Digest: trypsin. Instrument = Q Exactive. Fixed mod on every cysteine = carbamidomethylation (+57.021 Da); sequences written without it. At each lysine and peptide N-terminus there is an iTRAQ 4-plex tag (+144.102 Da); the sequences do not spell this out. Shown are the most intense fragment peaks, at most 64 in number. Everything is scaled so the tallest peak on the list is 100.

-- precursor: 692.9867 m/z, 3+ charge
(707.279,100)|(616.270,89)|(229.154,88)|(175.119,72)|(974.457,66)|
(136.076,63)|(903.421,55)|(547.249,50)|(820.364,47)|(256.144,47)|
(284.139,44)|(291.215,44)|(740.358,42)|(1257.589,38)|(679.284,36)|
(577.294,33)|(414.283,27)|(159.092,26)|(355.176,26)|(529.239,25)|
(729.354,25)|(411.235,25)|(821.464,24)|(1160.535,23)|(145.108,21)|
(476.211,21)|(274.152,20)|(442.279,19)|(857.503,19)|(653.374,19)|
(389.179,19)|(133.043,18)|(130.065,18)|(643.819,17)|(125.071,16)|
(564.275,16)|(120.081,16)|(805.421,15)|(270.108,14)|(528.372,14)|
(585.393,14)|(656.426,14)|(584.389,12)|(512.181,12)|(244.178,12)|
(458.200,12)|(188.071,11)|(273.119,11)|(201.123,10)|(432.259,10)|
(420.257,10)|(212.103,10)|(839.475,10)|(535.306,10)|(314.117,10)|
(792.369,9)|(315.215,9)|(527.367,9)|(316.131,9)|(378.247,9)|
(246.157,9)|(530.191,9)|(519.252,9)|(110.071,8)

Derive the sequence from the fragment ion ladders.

In neutral form, the 3+ precursor at m/z 692.9867 has a mass of 2075.938 Da.

Series: y; read from: C-terminus; start: water plus a proton (19.018):
y1 175.119: +156.101 = R
y 577.294: +402.175 = a gap, not read here
y 740.358: +163.064 = Y
y 903.421: +163.063 = Y
y 974.457: +71.036 = A
y 1160.535: +186.078 = W
y 1257.589: +97.054 = P
Whole peptide (MH+) minus the last y ion: 819.36 = a gap, not read here

The b ladder begins at 1.007 (a proton) and is read from the N-terminus:
b1 274.152: +273.145 = E with the terminal +144.10
b2 389.179: +115.027 = D
b3 476.211: +87.032 = S
b4 547.249: +71.038 = A
b5 707.279: +160.030 = C(+57.02)
b6 820.364: +113.085 = L/I

Combined: EDSACLPWAYY<gap 402.175>R. These steps give only the mass of each gap. Leu and Ile weigh the same, so both are written L.

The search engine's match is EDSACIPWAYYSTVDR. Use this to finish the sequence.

402.175: STVD, 402.175 by calculation
Calculated mass 2075.938 Da; observed 2075.938 Da.

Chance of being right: 99%
Matched peaks: 133.043 -> imm C(cam) | 136.076 -> imm Y | 145.108 -> intact tag | 159.092 -> imm W | 175.119 -> y1+ | 201.123 -> int(TV) | 246.157 -> a1+ | 256.144 -> int(PW-CO) | 273.119 -> y2-NH3+ | 274.152 -> b1+ | 284.139 -> int(PW) | 355.176 -> int(PWA) | 389.179 -> b2+ | 458.200 -> b3-H2O+ | 476.211 -> b3+ | 519.252 -> a4+ | 529.239 -> b4-H2O+ | 547.249 -> b4+ | 577.294 -> y5+ | 679.284 -> a5+ | 707.279 -> b5+ | 740.358 -> y6+ | 792.369 -> y13-H2O++ | 820.364 -> b6+ | 903.421 -> y7+ | 974.457 -> y8+ | 1160.535 -> y9+ | 1257.589 -> y10+